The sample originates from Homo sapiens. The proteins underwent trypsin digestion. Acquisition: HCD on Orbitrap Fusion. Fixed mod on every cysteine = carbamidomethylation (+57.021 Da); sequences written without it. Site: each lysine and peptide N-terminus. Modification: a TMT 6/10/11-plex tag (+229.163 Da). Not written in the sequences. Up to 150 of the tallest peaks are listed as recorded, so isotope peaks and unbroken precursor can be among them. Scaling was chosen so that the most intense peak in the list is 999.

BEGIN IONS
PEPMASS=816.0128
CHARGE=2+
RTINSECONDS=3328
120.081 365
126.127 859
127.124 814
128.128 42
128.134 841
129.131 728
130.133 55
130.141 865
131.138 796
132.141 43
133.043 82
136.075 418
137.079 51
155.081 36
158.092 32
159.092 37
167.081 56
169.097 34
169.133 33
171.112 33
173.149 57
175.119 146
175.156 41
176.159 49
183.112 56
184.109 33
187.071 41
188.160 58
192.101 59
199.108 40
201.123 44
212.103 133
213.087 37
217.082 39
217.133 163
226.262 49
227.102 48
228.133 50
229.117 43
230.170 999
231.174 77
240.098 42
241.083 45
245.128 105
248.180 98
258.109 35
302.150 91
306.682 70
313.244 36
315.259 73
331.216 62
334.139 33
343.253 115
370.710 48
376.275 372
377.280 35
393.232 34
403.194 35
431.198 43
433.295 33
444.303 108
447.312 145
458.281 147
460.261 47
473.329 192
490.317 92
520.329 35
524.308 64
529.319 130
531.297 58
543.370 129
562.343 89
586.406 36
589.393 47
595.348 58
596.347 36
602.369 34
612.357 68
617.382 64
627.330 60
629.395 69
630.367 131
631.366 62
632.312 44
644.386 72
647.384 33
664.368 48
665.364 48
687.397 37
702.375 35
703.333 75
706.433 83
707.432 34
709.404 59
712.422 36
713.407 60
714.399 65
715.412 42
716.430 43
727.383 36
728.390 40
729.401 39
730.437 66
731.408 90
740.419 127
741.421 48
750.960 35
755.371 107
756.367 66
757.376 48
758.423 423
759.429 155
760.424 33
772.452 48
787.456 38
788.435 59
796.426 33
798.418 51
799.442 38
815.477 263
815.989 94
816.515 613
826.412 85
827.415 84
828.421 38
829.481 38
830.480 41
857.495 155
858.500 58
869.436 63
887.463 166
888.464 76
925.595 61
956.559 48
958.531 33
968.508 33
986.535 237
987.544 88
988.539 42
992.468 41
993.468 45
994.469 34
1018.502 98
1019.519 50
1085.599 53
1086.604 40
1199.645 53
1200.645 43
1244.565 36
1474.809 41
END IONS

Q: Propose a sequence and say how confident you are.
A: TLVYPLELPK
Est. probability: 98%

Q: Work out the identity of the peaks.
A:
y1 +K	376.275
y2 +P	473.329
y3 +L	586.406
y6 +PLE	925.595
b1 +T	331.216
b2 +L	444.303
b3 +V	543.370
b4 +Y	706.433
imm Y	136.075
whole tag	230.170
reporter ion	126.127
reporter ion	127.124
reporter ion	128.128
reporter ion	128.134
reporter ion	129.131
reporter ion	130.133
reporter ion	130.141
reporter ion	131.138
reporter ion+i	132.141
imm Y+i	137.079
whole tag+i	231.174
y1+i	377.280
b4+i	707.432